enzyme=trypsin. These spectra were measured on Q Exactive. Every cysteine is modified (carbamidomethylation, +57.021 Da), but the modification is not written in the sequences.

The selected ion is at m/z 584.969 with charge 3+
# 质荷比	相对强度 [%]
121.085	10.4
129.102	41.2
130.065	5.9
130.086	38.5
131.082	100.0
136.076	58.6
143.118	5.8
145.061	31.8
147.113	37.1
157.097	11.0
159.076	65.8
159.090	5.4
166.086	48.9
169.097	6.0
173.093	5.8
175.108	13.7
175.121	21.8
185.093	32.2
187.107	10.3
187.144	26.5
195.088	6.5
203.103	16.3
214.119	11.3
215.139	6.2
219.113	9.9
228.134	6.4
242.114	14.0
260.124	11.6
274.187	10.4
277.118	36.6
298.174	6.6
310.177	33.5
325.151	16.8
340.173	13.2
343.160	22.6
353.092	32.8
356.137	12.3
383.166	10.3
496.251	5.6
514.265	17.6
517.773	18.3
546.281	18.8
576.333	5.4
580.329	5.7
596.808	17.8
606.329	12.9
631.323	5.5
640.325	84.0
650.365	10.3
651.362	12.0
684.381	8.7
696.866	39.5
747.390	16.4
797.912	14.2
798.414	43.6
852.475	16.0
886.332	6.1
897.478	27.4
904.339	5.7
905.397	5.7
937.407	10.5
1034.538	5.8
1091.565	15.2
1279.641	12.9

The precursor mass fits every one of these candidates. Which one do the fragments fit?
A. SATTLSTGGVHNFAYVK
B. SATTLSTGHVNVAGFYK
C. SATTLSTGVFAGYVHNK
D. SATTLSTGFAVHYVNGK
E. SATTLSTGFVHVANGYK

Pick B, SATTLSTGHVNVAGFYK. In terms of matched b and y ions, the counts are 13 for A, 18 for B, 14 for C, 13 for D and 14 for E.

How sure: firm
Fragment matches: {"a2": 131.082, "y12++": 640.325, "b2": 159.076, "immonium Y": 136.076, "y7": 798.414, "y1-H2O": 129.102, "y13++": 696.866, "y1-NH3": 130.086, "y1": 147.113, "y2": 310.177, "TT-H2O internal": 185.093, "y8": 897.478, "TL-CO internal": 187.144, "b4-H2O": 343.160, "y10++": 546.281, "y9++": 517.773, "y11++": 596.808, "y4": 514.265, "y14++": 747.390, "TT internal": 203.103, "y10": 1091.565, "y15++": 797.912, "b3-H2O": 242.114, "TT-CO internal": 175.108, "y12": 1279.641, "b3": 260.124, "VN internal": 214.119, "STGH internal": 383.166, "y6": 684.381, "GH internal": 195.088, "VAG internal": 228.134, "TL internal": 215.139, "AT internal": 173.093, "y9": 1034.538, "y12-H2O++": 631.323}